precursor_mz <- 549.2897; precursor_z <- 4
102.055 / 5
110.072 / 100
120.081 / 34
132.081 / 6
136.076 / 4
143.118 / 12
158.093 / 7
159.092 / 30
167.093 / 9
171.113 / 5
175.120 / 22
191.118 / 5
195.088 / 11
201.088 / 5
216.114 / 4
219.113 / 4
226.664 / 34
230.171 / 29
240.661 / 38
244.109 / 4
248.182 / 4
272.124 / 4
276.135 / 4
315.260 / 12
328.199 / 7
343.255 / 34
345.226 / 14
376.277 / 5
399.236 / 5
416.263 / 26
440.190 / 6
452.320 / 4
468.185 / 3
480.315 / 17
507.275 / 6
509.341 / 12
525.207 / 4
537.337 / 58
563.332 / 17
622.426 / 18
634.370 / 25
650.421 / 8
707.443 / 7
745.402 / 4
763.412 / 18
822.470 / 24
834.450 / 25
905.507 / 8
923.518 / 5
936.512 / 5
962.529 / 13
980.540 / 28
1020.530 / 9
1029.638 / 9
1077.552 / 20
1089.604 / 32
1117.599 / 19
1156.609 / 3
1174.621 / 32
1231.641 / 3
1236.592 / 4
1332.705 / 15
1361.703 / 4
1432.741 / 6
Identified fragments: y1 at 175.120 | y3 at 345.226 | y4 at 416.263 | y5 at 563.332 | y6 at 634.370 | y7 at 763.412 | y8 at 834.450 | y9 at 1020.530 | y10 at 1077.552 | b1 at 343.255 | b2 at 480.315 | b2(2+) at 240.661 | b3 at 537.337 | b4 at 650.421 | b5 at 707.443 | b6 at 822.470 | b7 at 923.518 | b8 at 980.540 | b9 at 1117.599 | b10 at 1174.621 | y1-NH3 at 158.093 | y3-NH3 at 328.199 | y4-NH3 at 399.236 | y7-H2O at 745.402 | b7-H2O at 905.507 | b8-H2O at 962.529 | b10-H2O at 1156.609 | a1 at 315.260 | a2 at 452.320 | a3 at 509.341 | a4 at 622.426 | a9 at 1089.604 | internal GL-CO at 143.118 | internal HG-CO at 167.093 | internal GL at 171.113 | internal AF-CO at 191.118 | internal HG at 195.088 | internal AE at 201.088 | internal GW-CO at 216.114 | internal AF at 219.113 | internal GW at 244.109 | internal AEA at 272.124 | internal FAG at 276.135 | imm(E) at 102.055 | imm(H) at 110.072 | imm(F) at 120.081 | imm(W) at 159.092 | tag ion at 230.171
Proposed peptide: [TMT6plex]-LHGLGDTGHGWAEAFAGIR
Probability: 99%
Monoisotopic mass: 2193.1282 Da
Bond coverage: 17 of 18
From protein: Acyl-protein thioesterase 1 (LYPLA1, O75608)
Organism: Homo sapiens
Observed mass: 2193.130 Da
Stretches of unproven order: G17-I18

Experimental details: Taxonomy: Homo sapiens. Recorded for this sample: strain: iPSC line with NKX2-1 GFP and SFTPC tdTomato reporters; material: iPSC-derived alveolar epithelial type 2 cells; genotype: doxycycline-inducible KRAS G12D in AAVS1; extract: whole proteome; tmt mix: doxycycline vs vehicle. Protease: trypsin. MS used: Q Exactive HF-X. The peak lists were processed by MaxQuant, which moves fragments of known charge to their 1+ m/z.